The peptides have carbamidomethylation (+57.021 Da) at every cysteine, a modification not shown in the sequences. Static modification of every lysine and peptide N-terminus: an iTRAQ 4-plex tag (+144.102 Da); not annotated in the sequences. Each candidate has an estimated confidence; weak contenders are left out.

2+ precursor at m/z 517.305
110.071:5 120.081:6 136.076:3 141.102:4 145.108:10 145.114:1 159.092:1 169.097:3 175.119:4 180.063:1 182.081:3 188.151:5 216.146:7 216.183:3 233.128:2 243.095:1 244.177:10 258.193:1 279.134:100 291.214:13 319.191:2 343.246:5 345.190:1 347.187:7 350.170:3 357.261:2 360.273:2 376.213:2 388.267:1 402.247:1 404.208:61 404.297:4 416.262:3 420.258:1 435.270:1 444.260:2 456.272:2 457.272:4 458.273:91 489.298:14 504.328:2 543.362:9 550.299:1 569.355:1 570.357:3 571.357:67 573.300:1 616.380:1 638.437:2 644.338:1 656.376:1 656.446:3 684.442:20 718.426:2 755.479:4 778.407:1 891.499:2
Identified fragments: 279.134 is y2, 458.273 is b3, 571.357 is b4, 684.442 is b5, 244.177 is b1, 145.108 is tag ion, 543.362 is a4, 343.246 is b2, 755.479 is b6, 141.102 is int. AP-CO, 136.076 is immonium Y, 350.170 is y3, 216.183 is a1, 656.446 is a5, 182.081 is y1, 169.097 is int. AP
Likeliest peptide: VVDLLAPY
ID confidence: 99%
Alternative assignments: none
Calculated mass: 1032.5977 Da | Matched intensity: 66% | Measured neutral mass: 1032.595 Da | Specificity: one end was not made by the enzyme | Residues the ladder does not order: none

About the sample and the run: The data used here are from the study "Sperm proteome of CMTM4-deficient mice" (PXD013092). Source species: Mus musculus. Protease for the digest: trypsin. MS/MS acquired on Q Exactive.